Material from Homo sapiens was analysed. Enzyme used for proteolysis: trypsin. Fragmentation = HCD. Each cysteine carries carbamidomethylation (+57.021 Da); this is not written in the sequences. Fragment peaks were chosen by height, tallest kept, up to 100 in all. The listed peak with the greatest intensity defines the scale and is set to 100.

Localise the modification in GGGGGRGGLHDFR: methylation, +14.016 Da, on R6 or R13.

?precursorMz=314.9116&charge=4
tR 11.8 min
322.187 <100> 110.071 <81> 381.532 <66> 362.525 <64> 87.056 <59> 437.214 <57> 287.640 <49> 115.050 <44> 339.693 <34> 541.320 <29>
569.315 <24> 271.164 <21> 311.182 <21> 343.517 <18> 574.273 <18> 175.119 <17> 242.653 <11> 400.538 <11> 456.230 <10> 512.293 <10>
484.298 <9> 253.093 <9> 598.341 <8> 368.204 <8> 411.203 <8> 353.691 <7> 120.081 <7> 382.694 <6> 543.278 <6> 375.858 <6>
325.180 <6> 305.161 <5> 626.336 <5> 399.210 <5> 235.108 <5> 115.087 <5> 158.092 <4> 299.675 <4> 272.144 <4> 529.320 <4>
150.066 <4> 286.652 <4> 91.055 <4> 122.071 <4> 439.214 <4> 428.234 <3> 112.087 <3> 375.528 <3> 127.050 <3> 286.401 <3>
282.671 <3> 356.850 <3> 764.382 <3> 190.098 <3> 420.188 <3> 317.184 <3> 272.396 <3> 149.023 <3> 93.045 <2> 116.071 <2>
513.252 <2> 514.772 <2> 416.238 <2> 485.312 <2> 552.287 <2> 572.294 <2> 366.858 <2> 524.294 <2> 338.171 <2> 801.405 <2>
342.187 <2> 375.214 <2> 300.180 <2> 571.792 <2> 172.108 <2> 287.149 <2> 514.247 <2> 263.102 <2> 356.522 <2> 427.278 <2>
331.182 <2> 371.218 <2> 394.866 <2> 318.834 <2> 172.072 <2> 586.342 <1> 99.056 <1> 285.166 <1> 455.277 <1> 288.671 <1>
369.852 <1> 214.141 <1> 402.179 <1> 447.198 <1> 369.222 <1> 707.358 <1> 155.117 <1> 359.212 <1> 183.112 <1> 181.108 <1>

Answer: R6 (GGGGGR(me)GGLHDFR). R6 accounts for y4^2+ at 287.640, y2 at 322.187 and y3 at 437.214, which R13 cannot do.

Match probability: 0.99
Peaks accounted for:
m/z 87.056: a2
m/z 110.071: Imm-H
m/z 112.087: Imm-R-17
m/z 115.050: b2
m/z 120.081: Imm-F
m/z 158.092: y1-17
m/z 172.072: b3
m/z 175.119: y1
m/z 235.108: DF-28 internal
m/z 253.093: HD internal
m/z 263.102: DF internal
m/z 272.144: y10^4+
m/z 272.396: y10^4+ iso1
m/z 285.166: GGR(me) internal
m/z 286.401: y11^4+
m/z 286.652: y11^4+ iso1
m/z 287.640: y4^2+
m/z 305.161: y2-17
m/z 322.187: y2
m/z 342.187: GGGR(me) internal
m/z 343.517: y9^3+
m/z 362.525: y10^3+
m/z 381.532: y11^3+
m/z 400.538: y12^3+
m/z 420.188: y3-17
m/z 428.234: a6
m/z 437.214: y3
m/z 456.230: b6
m/z 513.252: b7
m/z 514.772: y9^2+
m/z 543.278: y10^2+
m/z 571.792: y11^2+
m/z 572.294: y11^2+ iso1
m/z 574.273: y4
m/z 801.405: y7